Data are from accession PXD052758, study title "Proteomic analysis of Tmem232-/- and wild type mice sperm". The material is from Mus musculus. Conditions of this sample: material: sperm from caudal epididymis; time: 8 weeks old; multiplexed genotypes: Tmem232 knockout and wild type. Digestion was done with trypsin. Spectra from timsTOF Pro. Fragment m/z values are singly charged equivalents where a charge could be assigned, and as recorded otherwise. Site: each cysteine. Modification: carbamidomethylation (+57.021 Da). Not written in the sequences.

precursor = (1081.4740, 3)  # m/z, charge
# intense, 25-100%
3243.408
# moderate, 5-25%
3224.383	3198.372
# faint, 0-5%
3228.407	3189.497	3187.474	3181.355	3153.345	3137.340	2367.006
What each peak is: 2367.006 (y21)
Assignment: CPETLFQPSFIGM[+15.9949]ESAGIHETTYNSIMK plus a calcium ion in place of two protons (+37.947 Da), site not determined (confidence 15%); CPETLFQPSFIGMESAGIHETTYNSIM[+15.9949]K + a calcium ion in place of two protons (+37.947 Da) (site open) (confidence 15%); CPETLFQP[+15.9949]SFIGMESAGIHETTYNSIMK + a calcium ion in place of two protons (+37.947 Da) (site open) (confidence 5%); anything else (confidence 65%)
Same sequence; the site is what is uncertain.
Precursor neutral mass: 3241.400 Da